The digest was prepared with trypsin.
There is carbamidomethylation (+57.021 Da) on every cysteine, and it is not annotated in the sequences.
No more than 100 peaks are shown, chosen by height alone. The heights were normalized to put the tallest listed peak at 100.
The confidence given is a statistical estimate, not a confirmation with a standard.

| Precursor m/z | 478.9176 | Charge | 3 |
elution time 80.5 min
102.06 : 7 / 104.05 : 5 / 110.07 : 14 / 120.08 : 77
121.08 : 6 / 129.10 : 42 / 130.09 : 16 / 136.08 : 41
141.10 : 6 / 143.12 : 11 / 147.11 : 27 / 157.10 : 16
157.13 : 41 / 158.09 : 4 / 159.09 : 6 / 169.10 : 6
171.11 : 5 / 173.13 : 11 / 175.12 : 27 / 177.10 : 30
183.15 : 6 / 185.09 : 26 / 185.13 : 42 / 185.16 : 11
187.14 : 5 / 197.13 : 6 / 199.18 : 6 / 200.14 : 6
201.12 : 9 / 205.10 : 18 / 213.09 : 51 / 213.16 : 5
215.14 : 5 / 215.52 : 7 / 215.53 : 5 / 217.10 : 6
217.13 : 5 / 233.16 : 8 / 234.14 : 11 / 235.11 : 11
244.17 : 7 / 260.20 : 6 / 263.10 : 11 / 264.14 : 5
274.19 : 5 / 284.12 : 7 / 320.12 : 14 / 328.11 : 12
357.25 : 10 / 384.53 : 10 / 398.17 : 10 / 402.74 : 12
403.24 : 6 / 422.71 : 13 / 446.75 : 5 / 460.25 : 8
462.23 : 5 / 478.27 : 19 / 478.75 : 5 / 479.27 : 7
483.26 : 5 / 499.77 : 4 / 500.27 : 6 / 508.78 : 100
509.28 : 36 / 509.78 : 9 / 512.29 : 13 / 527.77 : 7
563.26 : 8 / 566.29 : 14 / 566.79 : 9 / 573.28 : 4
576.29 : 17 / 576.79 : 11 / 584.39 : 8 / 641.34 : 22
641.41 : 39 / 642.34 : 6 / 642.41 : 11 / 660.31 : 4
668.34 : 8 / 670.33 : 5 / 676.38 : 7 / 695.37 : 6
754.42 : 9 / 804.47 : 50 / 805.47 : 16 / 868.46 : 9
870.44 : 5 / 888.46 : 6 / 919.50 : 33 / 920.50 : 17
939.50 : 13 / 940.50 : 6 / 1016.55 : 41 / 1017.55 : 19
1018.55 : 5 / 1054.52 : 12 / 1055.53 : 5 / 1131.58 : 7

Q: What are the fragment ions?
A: 147.11 (y_1 +K), 260.20 (y_2 +L), 357.25 (y_3 +P), 584.39 (y_5 +AR), 641.41 (y_6 +G), 804.47 (y_7 +Y), 402.74 (y_7++), 919.50 (y_8 +D), 460.25 (y_8++), 1016.55 (y_9 +P), 508.78 (y_9++), 1131.58 (y_10 +D), 566.29 (y_10++), 668.34 (y_12++ +GF), 157.10 (b_2 +VG), 130.09 (y_1-NH3), 499.77 (y_9-H2O++), 129.10 (a_2), 177.10 (int(GF-CO)), 185.09 (int(DP-CO)), 205.10 (int(GF)), 213.09 (int(DP)), 235.11 (int(FD-CO)), 263.10 (int(FD)), 320.12 (int(GFD)), 328.11 (int(DPD)), 660.31 (int(PDYGAR)), 120.08 (immonium F), 136.08 (immonium Y), 121.08 (immonium F 13C), 403.24 (y_7++ 13C), 509.28 (y_9++ 13C), 509.78 (y_9++ 13C2), 566.79 (y_10++ 13C), 642.41 (y_6 13C), 805.47 (y_7 13C), 920.50 (y_8 13C), 1017.55 (y_9 13C), 1018.55 (y_9 13C2)

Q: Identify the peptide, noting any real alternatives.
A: VGFDPDYGARPLK
Reliability: 0.99